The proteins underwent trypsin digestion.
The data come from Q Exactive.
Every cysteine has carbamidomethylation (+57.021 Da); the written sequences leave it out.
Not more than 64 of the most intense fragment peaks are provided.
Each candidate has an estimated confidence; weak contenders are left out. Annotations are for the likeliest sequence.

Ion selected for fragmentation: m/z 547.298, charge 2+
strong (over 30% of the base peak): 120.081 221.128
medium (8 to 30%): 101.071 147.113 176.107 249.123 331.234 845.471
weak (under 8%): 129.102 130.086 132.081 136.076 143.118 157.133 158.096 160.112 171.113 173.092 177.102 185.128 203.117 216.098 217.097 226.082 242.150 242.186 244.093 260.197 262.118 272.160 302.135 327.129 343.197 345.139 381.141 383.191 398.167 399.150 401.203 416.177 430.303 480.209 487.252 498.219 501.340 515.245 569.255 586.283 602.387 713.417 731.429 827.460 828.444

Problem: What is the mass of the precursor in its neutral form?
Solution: 1092.581 Da, the result of (m/z minus 1.00728) times 2.

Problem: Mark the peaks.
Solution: y1+ (147.11); y2+ (260.20); y3+ (331.23); y4+ (430.30); y5+ (501.34); y6+ (602.39); y7+ (731.43); y8+ (845.47); b2+ (249.12); y1-H2O+ (129.10); y1-NH3+ (130.09); y2-H2O+ (242.19); y7-H2O+ (713.42); y8-H2O+ (827.46); y8-NH3+ (828.44); a2+ (221.13); internal AV-CO (143.12); internal AL-CO (157.13); internal AV (171.11); internal TA (173.09); internal AL (185.13); internal NE-CO (216.10); internal NE-H2O (226.08); internal AVA (242.15); internal NE (244.09); internal FN (262.12); internal TAV (272.16); internal ETA (302.14); internal NET-H2O (327.13); internal TAVA (343.20); internal NET (345.14); internal ETAV (401.20); internal NETA (416.18); immonium F (120.08)

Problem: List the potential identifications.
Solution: TFNETAVALK (confidence 0.99)

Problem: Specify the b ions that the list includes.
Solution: b2.